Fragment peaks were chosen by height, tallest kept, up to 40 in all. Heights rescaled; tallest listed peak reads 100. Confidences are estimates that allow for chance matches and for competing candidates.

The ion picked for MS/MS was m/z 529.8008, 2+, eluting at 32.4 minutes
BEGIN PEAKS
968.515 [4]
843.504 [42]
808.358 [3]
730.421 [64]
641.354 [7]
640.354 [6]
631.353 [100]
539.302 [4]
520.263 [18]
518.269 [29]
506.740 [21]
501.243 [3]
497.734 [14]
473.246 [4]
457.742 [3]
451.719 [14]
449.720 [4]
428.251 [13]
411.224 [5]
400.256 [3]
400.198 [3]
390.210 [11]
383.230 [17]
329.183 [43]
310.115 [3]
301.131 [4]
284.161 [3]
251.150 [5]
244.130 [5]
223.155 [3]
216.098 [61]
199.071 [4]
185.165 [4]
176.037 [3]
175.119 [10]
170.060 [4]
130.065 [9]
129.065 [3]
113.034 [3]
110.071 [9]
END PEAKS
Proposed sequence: TNLVIQSQR
Match confidence: 99%
Alternatives: nothing close
Elemental formula: C44H79N15O15 | Theoretical neutral mass: 1057.5880 Da | Precursor mass error: -0.9 ppm | Matched intensity: 68% | Cleavages seen: 6 of 8 | Order not shown by the fragments: T1-N2, S7-Q8
Labelled peaks:
ion	m/z
y1	175.119
b2-NH3	199.071
b2	216.098
b3	329.183
y3	390.210
a4	400.256
b4-NH3	411.224
b4	428.251
y4-NH3	501.243
y4	518.269
y5	631.353
y6	730.421
y7	843.504

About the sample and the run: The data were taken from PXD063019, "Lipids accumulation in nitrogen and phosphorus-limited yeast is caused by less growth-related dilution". Species in the dataset: Yarrowia lipolytica and Rhodotorula toruloides. Recorded for this sample: strain: IFO0880; material: cells; method: label-free data-dependent acquisition, Orbitrap Fusion Lumos. Peptides were produced with trypsin as the protease. The fragmentation method was HCD.